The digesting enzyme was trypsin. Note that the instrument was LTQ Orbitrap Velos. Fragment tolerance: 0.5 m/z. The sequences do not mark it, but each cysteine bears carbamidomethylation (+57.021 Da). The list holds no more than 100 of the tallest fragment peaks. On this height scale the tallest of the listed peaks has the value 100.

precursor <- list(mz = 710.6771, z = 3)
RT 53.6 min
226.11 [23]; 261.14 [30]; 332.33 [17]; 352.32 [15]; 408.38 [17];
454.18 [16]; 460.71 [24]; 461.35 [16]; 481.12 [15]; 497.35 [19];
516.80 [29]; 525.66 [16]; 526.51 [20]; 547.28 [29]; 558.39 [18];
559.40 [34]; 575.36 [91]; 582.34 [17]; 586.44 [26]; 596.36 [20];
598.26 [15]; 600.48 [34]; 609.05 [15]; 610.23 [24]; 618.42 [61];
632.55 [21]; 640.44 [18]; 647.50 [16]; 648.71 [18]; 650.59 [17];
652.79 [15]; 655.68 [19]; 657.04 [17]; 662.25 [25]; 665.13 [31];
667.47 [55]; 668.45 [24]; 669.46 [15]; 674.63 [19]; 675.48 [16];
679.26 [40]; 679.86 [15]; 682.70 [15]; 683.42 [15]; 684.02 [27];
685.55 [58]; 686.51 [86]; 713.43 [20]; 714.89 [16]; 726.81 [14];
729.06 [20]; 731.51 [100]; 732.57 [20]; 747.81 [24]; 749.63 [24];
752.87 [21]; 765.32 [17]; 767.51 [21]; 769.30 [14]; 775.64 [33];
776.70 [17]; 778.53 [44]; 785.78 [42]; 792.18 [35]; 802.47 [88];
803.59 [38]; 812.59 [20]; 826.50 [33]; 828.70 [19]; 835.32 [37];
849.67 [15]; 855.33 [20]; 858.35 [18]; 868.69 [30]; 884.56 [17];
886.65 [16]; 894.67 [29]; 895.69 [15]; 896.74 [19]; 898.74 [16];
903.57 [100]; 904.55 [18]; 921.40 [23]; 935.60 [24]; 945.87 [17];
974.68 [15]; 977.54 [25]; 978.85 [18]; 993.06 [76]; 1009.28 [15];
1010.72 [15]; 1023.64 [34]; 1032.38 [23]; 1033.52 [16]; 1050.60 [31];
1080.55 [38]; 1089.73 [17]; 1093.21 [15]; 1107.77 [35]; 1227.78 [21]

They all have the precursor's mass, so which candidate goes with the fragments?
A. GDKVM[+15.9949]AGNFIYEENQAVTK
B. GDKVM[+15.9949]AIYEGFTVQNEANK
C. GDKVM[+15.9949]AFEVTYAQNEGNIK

Answer B: GDKVM[+15.9949]AIYEGFTVQNEANK. The matched b and y ions number 6 for A, 22 for B and 14 for C.

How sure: 0.99
Interpreted peaks: y2+ +NK 261.14, y3+ +A 332.33, y4+ +E 461.35, y5+ +N 575.36, y7+ +VQ 802.47, y8+ +T 903.57, y9+ +F 1050.60, y10+ +G 1107.77, b5+ 547.28, b6+ +A 618.42, b7+ +I 731.51, b9+ +YE 1023.64, b10+ +G 1080.55, b12++ +FT 665.13, b14++ +VQ 778.53, b15++ +N 835.32, b17++ +EA 935.60, y5-NH3+ 558.39, b7-H2O+ 713.43, b15-H2O++ 826.50, b7+ M+1 732.57, y7+ M+1 803.59, y8+ M+1 904.55